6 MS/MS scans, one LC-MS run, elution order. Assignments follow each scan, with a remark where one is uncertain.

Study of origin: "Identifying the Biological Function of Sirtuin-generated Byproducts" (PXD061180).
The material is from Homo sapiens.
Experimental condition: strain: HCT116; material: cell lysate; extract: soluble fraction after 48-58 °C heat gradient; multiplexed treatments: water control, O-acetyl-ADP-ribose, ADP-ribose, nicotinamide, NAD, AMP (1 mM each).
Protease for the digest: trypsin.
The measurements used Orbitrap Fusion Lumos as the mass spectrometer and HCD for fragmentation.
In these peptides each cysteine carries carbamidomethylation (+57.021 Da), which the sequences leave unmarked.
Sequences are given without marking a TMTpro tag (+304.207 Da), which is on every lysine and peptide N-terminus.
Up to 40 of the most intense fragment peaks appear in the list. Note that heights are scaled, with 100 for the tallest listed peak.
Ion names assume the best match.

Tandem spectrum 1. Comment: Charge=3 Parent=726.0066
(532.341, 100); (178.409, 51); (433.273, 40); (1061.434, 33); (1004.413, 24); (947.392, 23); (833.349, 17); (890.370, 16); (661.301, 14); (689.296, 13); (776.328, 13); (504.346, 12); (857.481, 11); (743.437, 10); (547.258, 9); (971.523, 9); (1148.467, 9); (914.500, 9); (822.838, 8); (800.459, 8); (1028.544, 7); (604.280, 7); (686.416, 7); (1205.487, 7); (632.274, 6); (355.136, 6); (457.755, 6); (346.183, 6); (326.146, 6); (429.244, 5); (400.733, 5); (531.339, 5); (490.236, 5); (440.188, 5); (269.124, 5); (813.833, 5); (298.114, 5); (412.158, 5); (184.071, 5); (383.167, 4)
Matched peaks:
m/z 269.124: internal-PGGG
m/z 326.146: internal-PGGGG
m/z 346.183: y4
m/z 383.167: internal-PGGGGG
m/z 433.273: b1
m/z 490.236: y6
m/z 504.346: a2
m/z 532.341: b2
m/z 547.258: y7
m/z 604.280: y8
m/z 661.301: y9
m/z 686.416: b4
m/z 743.437: b5
m/z 776.328: y10
m/z 800.459: b6
m/z 813.833: y24-18^2+
m/z 822.838: y24^2+
m/z 833.349: y11
m/z 857.481: b7
m/z 890.370: y12
m/z 914.500: b8
m/z 947.392: y13
m/z 971.523: b9
m/z 1004.413: y14
m/z 1028.544: b10
m/z 1061.434: y15
m/z 1148.467: y16
m/z 1205.487: y17
Top candidate: QVPGGGGGGGSGGGGGS[Formyl]GGGGSGGGR, probability 85%
Order not shown by the fragments: P3-G4, G21-S22, G23-R26

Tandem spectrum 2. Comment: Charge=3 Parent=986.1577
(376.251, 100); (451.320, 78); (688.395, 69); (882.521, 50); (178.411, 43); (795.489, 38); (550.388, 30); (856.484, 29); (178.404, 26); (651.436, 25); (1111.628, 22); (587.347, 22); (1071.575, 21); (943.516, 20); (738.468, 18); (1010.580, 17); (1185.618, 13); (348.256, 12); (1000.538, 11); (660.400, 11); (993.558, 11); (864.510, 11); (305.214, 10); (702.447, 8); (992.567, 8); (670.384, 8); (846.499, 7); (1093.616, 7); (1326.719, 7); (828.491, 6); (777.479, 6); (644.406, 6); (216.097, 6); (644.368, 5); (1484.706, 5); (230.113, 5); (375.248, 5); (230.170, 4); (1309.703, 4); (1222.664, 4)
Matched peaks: no assignments
Top candidate: unknown

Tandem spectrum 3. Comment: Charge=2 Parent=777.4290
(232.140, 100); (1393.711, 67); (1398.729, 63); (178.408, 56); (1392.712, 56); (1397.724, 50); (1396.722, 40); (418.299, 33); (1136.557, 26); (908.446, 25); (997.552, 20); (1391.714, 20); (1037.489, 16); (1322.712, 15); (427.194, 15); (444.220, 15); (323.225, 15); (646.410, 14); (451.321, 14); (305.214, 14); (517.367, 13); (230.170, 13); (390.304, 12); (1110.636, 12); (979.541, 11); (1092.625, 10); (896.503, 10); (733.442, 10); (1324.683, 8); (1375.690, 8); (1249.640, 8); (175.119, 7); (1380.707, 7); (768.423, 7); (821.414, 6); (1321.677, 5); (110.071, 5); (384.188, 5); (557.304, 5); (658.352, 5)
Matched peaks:
m/z 175.119: y1
m/z 232.140: y2
m/z 305.214: cleaved tag
m/z 390.304: a1
m/z 418.299: b1
m/z 427.194: y4-17
m/z 444.220: y4
m/z 517.367: b2
m/z 557.304: y5
m/z 646.410: b3
m/z 658.352: y6
m/z 733.442: b4
m/z 768.423: prec-18^2+
m/z 821.414: y7
m/z 896.503: b5
m/z 908.446: y8
m/z 979.541: b6-18
m/z 997.552: b6
m/z 1037.489: y9
m/z 1092.625: b7-18
m/z 1110.636: b7
m/z 1136.557: y10
m/z 1322.712: b9
Top candidate: LVESYTLPDGR, probability 99%
Peptide ends: one end was not made by the enzyme | Order not shown by the fragments: P8-D9

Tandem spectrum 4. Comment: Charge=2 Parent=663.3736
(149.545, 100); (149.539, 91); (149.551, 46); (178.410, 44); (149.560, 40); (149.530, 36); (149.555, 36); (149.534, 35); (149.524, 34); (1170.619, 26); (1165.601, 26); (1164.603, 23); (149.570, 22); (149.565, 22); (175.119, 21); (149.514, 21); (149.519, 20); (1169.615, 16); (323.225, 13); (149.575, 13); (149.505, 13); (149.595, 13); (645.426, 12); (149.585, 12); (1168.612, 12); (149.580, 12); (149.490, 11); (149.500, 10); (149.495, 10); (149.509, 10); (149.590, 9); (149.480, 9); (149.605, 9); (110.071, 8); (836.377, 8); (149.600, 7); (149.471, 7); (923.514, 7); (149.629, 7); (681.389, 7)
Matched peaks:
m/z 175.119: y1
m/z 681.389: b3
m/z 923.514: b5
Top candidate: TFQLEIDR, probability 50%

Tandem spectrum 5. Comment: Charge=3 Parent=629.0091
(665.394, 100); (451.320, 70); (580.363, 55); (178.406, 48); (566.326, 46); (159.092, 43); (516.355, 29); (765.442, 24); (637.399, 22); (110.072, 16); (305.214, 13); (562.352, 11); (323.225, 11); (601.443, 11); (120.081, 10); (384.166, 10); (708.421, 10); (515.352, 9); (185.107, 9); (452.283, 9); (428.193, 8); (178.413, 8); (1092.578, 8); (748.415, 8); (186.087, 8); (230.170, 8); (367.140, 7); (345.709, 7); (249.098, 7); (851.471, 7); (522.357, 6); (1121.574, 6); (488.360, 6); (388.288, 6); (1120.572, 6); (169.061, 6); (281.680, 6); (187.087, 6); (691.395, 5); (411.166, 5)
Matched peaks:
m/z 120.081: immonium F
m/z 159.092: immonium W
m/z 186.087: internal-GQ
m/z 281.680: y2-18^2+
m/z 305.214: cleaved tag
m/z 345.709: y3-18^2+
m/z 451.320: y1
m/z 452.283: b1
m/z 562.352: y2-18
m/z 566.326: b2
m/z 580.363: y2
m/z 637.399: a3
m/z 665.394: b3
m/z 691.395: y3-17
m/z 708.421: y3
m/z 748.415: y4-17
m/z 765.442: y4
m/z 851.471: b4
m/z 1092.578: a7
m/z 1120.572: b7
m/z 1121.574: b7 isotope
Top candidate: FNVWD[Dehydrated]TAGQEK, probability 45%; FNVWDT[Dehydrated]AGQEK, probability 45%
The peaks do not settle the modification site.

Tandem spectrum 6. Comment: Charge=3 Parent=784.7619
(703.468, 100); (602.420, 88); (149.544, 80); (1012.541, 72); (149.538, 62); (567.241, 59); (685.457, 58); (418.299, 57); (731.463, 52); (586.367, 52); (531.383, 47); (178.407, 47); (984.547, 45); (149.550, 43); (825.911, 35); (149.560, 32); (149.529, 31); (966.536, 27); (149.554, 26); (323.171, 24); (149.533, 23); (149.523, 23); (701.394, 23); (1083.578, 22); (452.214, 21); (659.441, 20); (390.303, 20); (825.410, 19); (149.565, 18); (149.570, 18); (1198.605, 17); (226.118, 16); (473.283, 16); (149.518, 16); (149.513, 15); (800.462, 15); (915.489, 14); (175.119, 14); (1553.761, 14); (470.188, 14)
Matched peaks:
m/z 175.119: y1
m/z 226.118: internal-PQ
m/z 323.171: internal-PPQ
m/z 390.303: a1
m/z 418.299: b1
m/z 452.214: internal-PPQE
m/z 470.188: internal-PQED
m/z 473.283: y4
m/z 531.383: b2
m/z 567.241: internal-PPQED
m/z 586.367: y5
m/z 602.420: b3
m/z 685.457: b4-18
m/z 701.394: y6
m/z 703.468: b4
m/z 800.462: y7
m/z 825.410: y15^2+
m/z 825.911: y15^2+ isotope
m/z 915.489: y8
m/z 1012.541: y9
m/z 1083.578: y10
m/z 1198.605: y11
Top candidate: ILATPPQEDAPS[Formyl]VDIANIR, probability 90%
Order not shown by the fragments: P5-E8, A16-I18